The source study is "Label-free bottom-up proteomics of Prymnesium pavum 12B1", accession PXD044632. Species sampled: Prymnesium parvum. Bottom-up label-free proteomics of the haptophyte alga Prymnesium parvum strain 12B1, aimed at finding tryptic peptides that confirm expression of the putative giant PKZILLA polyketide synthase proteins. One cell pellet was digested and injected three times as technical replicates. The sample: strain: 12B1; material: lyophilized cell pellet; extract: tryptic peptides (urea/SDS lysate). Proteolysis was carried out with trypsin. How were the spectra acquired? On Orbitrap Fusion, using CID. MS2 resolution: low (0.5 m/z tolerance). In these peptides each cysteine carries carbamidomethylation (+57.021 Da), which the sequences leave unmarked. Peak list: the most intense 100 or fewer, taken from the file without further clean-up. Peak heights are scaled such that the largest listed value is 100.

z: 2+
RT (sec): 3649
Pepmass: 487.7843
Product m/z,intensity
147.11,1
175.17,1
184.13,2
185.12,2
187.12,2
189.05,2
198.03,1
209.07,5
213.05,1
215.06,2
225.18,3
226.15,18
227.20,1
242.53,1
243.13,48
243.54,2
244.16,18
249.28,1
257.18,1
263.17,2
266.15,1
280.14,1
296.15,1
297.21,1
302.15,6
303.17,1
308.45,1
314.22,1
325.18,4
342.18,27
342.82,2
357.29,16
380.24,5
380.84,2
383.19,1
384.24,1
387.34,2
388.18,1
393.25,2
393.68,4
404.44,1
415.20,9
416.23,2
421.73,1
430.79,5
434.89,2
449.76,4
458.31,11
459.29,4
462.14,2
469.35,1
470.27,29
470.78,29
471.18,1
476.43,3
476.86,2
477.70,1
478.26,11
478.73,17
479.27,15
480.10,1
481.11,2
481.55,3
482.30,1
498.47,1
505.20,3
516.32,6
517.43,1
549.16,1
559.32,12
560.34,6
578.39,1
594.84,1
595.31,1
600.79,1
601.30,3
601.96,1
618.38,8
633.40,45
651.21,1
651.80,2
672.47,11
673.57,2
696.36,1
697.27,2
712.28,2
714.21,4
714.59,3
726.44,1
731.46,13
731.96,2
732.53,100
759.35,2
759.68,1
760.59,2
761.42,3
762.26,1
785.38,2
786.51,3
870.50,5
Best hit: NQVYLLPK, confident
Mods: none; Formula: C46H75N11O12; Calculated mass: 973.5597 Da; Bonds covered: 6 of 7; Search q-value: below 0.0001
Explained peaks: b2-H2O+ 225.18; b2-NH3+ or y2-H2O+ 226.15; b2+ 243.13; y2+ 244.16; b3-NH3+ 325.18; b3+ 342.18; y3+ 357.29; y7++ 430.79; y4+ 470.27; prec-H2O++ 478.73; b4+ 505.20; b5-NH3+ 601.30; b5+ 618.38; y5+ 633.40; b6+ 731.46; y6+ 732.53